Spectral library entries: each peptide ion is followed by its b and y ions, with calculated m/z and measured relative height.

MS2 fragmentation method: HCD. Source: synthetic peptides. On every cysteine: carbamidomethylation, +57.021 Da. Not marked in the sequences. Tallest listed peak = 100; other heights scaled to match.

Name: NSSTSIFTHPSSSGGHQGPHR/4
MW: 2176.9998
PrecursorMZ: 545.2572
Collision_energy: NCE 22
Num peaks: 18
202.082 24 b2
289.114 5 b3
390.162 6 b4
401.859 6 y12 3+
447.545 4 y13 3+
466.252 4 y4
481.228 9 y14 3+
488.230 4 b9 2+
530.250 58 y15 3+
536.757 90 b10 2+
567.945 29 y16 3+
596.956 100 y17 3+
602.284 19 y12 2+
630.638 98 y18 3+
659.649 86 y19 3+
688.660 20 y20 3+
721.338 7 y14 2+
794.872 5 y15 2+

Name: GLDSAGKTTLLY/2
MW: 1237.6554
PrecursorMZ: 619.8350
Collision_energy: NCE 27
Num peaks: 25
171.113 33 b2
182.081 100 y1
286.140 24 b3
295.165 61 y2
315.166 1 b7 2+
365.690 1 b8 2+
373.172 9 b4
408.249 1 y3
416.214 10 b9 2+
444.209 10 b5
472.756 7 b10 2+
501.230 2 b6
509.297 1 y4
529.298 2 b11 2+
610.345 1 y5
629.325 6 b7
730.373 5 b8
738.440 2 y6
795.461 23 y7
831.421 21 b9
866.498 10 y8
944.505 73 b10
953.530 11 y9
1057.589 26 b11
1068.557 15 y10

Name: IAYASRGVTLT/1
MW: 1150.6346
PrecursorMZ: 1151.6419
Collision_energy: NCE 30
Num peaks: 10
185.128 6 b2
348.192 29 b3
419.229 14 b4
646.388 11 y6
662.362 100 b6
719.383 6 b7
733.420 14 y7
818.452 15 b8
919.500 31 b9
1032.584 91 b10

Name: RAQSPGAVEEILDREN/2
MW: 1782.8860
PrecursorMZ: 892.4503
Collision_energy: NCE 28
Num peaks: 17
133.061 7 y1
228.146 7 b2
418.204 100 y3
443.236 10 b4
513.254 12 b10 2+
646.315 9 y5
759.400 20 y6
761.902 31 b14 2+
767.416 12 b8
826.424 85 b15 2+
888.442 22 y7
896.458 30 b9
1025.501 25 b10
1138.585 14 b11
1251.669 13 b12
1341.664 15 y12
1366.696 64 b13